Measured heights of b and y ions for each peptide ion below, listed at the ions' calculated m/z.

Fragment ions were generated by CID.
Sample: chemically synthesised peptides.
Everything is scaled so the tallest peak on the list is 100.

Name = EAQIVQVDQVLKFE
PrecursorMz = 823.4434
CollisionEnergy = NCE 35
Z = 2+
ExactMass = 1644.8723
'295.129' '33' y2; '329.146' '5' b3; '423.224' '7' y3; '442.230' '4' b4; '489.269' '2' y8(2+)
'536.308' '18' y4; '541.298' '16' b5; '553.298' '3' y9(2+); '602.832' '2' y10(2+); '635.376' '15' y5
'659.374' '3' y11(2+); '669.357' '10' b6; '676.383' '20' b12(2+); '723.404' '7' y12(2+); '749.917' '49' b13(2+)
'758.922' '5' y13(2+); '763.435' '15' y6; '768.425' '22' b7; '878.462' '17' y7; '883.452' '7' b8
'977.530' '12' y8; '1011.511' '25' b9; '1105.589' '28' y9; '1110.579' '40' b10; '1204.657' '65' y10
'1223.663' '100' b11; '1317.741' '8' y11; '1351.758' '49' b12; '1445.800' '1' y12; '1498.826' '2' b13

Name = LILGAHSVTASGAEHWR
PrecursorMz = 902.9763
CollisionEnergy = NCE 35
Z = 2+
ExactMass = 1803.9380
'361.198' '7' y2; '468.318' '3' b5; '498.257' '20' y3; '600.791' '3' y11(2+); '605.377' '25' b6
'627.300' '10' y4; '669.321' '32' y12(2+); '692.409' '19' b7; '698.337' '7' y5; '704.839' '8' y13(2+)
'722.881' '2' b15(2+); '733.350' '25' y14(2+); '755.358' '31' y6; '789.892' '75' y15(2+); '791.477' '21' b8
'815.920' '4' b16(2+); '842.390' '42' y7; '846.434' '7' y16(2+); '892.525' '9' b9; '913.427' '32' y8
'963.562' '11' b10; '1014.475' '100' y9; '1050.594' '11' b11; '1107.616' '2' b12; '1113.544' '52' y10
'1178.653' '9' b13; '1200.576' '96' y11; '1307.695' '18' b14; '1337.635' '46' y12; '1408.672' '5' y13
'1444.754' '12' b15; '1465.693' '12' y14; '1578.777' '5' y15; '1630.834' '8' b16

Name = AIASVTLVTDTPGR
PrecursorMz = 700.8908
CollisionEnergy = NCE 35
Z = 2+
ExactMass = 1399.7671
'232.140' '2' y2; '256.166' '5' b3; '329.193' '51' y3; '343.198' '4' b4; '429.738' '3' y8(2+)
'430.241' '46' y4; '442.266' '10' b5; '480.261' '3' y9(2+); '529.796' '3' y10(2+); '543.314' '11' b6
'545.268' '51' y5; '573.312' '6' y11(2+); '608.830' '11' y12(2+); '646.315' '100' y6; '656.398' '29' b7
'665.372' '22' y13(2+); '745.384' '88' y7; '755.466' '29' b8; '856.514' '25' b9; '858.468' '45' y8
'959.516' '72' y9; '971.541' '27' b10; '1058.584' '8' y10; '1072.589' '58' b11; '1145.616' '8' y11
'1216.653' '6' y12; '1226.663' '4' b13